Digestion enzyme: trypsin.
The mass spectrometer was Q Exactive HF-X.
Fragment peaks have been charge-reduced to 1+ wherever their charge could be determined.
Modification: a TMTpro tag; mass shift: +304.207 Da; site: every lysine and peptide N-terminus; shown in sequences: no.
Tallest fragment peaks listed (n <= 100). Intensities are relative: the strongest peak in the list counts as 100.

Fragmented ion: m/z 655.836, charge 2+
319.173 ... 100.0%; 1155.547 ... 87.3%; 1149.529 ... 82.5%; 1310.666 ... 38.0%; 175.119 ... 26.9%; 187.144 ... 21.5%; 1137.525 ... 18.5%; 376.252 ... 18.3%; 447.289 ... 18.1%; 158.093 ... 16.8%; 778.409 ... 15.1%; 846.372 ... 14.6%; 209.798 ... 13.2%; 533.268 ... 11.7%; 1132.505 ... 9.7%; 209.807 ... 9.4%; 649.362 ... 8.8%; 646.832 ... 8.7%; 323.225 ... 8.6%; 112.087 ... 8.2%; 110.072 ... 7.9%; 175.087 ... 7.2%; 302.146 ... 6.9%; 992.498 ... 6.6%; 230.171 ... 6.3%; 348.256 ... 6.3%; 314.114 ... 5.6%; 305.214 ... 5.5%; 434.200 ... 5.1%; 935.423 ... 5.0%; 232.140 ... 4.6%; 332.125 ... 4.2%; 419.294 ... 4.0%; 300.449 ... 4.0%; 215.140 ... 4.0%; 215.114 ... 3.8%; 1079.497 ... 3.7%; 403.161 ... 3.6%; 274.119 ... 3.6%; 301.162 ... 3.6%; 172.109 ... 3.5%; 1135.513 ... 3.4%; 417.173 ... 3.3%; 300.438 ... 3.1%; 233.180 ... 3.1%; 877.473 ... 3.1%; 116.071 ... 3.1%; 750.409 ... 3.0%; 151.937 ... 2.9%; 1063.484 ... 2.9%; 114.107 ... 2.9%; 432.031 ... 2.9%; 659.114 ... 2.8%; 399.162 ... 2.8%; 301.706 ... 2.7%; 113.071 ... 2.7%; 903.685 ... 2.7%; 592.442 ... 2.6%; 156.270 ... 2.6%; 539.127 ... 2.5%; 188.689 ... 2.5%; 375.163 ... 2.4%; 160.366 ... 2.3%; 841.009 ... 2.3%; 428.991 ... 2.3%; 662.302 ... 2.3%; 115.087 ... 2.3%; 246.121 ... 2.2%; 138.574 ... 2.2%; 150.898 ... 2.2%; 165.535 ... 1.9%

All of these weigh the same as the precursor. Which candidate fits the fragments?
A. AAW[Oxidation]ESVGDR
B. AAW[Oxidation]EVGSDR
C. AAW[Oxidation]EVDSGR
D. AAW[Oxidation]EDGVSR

C - AAW[Oxidation]EVDSGR. Compare the matched b and y ions: 8 for A, 10 for B, 12 for C and 8 for D.

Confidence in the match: 90%
Fragment assignments:
112.087	imm R-NH3
158.093	y1-NH3
175.119	y1
215.114	y2-NH3
232.140	y2
274.119	int(AW[Oxidation])
301.162	y3-H2O
302.146	y3-NH3
305.214	tag ion
314.114	int(W[Oxidation]E-H2O)
319.173	y3
332.125	int(W[Oxidation]E)
348.256	a1
376.252	b1
403.161	int(AW[Oxidation]E)
417.173	y4-NH3
419.294	a2
434.200	y4
447.289	b2
533.268	y5
646.832	precursor-H2O++
649.362	b3
750.409	a4
778.409	b4
846.372	y7-H2O
877.473	b5
935.423	y8
992.498	b6
1310.666	precursor